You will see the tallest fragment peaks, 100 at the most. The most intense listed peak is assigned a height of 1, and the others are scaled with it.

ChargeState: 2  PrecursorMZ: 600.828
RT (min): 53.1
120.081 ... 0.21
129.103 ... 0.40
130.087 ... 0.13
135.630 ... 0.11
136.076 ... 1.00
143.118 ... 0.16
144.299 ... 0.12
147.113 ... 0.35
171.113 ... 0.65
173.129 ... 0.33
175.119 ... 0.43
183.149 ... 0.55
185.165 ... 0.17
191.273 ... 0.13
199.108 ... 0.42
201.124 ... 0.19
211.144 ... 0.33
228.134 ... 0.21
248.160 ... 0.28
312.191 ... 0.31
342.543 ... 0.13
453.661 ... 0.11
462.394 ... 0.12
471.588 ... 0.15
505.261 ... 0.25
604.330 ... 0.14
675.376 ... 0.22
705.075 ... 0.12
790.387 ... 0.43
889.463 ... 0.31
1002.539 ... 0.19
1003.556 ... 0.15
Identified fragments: 147.113 -> y(1), 248.160 -> y(2), 505.261 -> y(4), 604.330 -> y(5), 790.387 -> y(7), 889.463 -> y(8), 1002.539 -> y(9), 199.108 -> b(2), 312.191 -> b(3), 129.103 -> y(1)-H2O, 130.087 -> y(1)-NH3, 171.113 -> a(2), 183.149 -> int. PL-CO, 211.144 -> int. PL, 228.134 -> int. VQ
Top candidate: TPLVDAVQETK
Confidence: high
Competing matches: none found
Mods: none; Formula: C52H89N13O19; Share of listed intensity explained: 56%; Backbone bonds with an ion: 7 of 10; Organism: Aspergillus fumigatus; Measured neutral mass: 1199.641 Da

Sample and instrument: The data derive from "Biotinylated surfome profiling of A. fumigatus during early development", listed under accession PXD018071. Sample source (organism): Aspergillus fumigatus CEA10. The sample: strain: CEA10; extract: SDS buffer extract. The sample was digested using trypsin. MS instrument: Q Exactive HF.